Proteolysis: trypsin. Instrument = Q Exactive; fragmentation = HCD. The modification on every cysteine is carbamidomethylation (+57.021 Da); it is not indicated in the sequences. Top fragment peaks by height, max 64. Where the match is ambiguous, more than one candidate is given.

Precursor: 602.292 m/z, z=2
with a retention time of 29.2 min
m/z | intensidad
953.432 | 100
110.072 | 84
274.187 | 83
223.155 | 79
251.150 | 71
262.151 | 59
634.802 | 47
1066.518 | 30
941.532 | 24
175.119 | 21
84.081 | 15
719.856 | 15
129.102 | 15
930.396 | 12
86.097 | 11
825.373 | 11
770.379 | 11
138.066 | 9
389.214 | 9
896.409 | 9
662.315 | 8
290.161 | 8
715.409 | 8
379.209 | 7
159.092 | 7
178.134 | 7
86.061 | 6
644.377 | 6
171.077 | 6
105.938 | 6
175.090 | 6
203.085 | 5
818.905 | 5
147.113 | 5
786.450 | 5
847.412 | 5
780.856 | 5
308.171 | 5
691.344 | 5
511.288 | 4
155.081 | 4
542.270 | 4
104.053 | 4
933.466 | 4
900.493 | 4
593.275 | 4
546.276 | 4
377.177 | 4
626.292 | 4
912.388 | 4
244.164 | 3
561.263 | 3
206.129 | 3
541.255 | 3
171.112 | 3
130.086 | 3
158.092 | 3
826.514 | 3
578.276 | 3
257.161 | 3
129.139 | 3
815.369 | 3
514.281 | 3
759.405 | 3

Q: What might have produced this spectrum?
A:
1. HLGAYTGDDVR (99%)

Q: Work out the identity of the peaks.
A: immonium L/I (86.097), immonium H (110.072), y1-17 (158.092), int. LG (171.112), y1 (175.119), a2 (223.155), b2 (251.150), y2-17 (257.161), y2 (274.187), b3-18 (290.161), b3 (308.171), b4 (379.209), y3 (389.214), a5 (514.281), b5 (542.270), y5 (561.263), y6 (662.315), b8 (815.369), y7 (825.373), y8 (896.409), b9-18 (912.388), b9 (930.396), y9 (953.432), y10 (1066.518)

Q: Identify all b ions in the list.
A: b2, b3, b4, b5, b8 and b9.